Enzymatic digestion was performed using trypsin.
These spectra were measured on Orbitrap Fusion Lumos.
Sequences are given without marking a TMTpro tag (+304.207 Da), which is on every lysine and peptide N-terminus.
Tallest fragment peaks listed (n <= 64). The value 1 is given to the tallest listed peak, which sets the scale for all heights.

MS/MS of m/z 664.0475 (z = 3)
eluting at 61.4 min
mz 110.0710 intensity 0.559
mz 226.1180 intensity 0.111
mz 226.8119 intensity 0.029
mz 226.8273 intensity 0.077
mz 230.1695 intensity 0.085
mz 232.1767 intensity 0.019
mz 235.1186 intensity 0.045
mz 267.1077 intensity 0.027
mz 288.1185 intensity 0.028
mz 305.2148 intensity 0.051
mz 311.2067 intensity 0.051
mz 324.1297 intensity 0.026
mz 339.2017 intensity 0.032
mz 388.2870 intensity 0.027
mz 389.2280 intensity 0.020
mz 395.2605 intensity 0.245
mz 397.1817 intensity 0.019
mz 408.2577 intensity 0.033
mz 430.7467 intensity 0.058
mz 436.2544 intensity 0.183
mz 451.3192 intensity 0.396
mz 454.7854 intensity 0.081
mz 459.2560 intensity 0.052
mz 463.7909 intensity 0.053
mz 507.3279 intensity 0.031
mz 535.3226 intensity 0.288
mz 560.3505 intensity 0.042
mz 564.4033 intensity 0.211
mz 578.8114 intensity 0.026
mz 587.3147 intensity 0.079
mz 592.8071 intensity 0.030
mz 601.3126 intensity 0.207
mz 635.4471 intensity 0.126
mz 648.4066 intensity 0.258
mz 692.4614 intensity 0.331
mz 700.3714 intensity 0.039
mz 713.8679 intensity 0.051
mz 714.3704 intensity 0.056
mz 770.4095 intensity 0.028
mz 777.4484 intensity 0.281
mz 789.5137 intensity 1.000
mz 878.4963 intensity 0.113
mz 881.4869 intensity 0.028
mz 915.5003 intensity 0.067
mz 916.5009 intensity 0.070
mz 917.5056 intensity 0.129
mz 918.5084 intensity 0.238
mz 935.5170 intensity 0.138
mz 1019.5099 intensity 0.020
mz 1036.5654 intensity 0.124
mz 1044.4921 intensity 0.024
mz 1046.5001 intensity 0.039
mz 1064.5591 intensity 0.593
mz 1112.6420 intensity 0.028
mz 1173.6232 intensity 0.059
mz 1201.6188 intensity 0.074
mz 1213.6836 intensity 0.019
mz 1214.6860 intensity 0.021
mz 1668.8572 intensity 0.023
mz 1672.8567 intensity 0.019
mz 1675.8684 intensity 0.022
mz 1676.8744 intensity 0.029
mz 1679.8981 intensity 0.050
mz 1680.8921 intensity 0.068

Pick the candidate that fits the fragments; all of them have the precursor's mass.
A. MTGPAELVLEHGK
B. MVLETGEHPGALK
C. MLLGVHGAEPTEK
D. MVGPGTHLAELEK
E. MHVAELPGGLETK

Answer: B, MVLETGEHPGALK.

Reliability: high
Annotated peaks: 110.0710 imm H; 226.1180 internal PGA; 235.1186 internal HP; 267.1077 internal EH; 288.1185 internal ETG; 305.2148 intact tag; 324.1297 internal GEH; 339.2017 internal PGAL; 395.2605 y5^2; 408.2577 a1; 436.2544 b1; 451.3192 y1; 463.7909 y6^2; 507.3279 a2; 535.3226 b2; 564.4033 y2; 601.3126 b8^2; 648.4066 b3; 692.4614 y4; 713.8679 b11^2; 714.3704 b11^2 iso1; 770.4095 b12^2; 777.4484 b4; 789.5137 y5; 878.4963 b5; 917.5056 b6-18; 935.5170 b6; 1036.5654 a7; 1064.5591 b7; 1112.6420 y8; 1173.6232 a8; 1201.6188 b8; 1213.6836 y9; 1214.6860 y9 iso1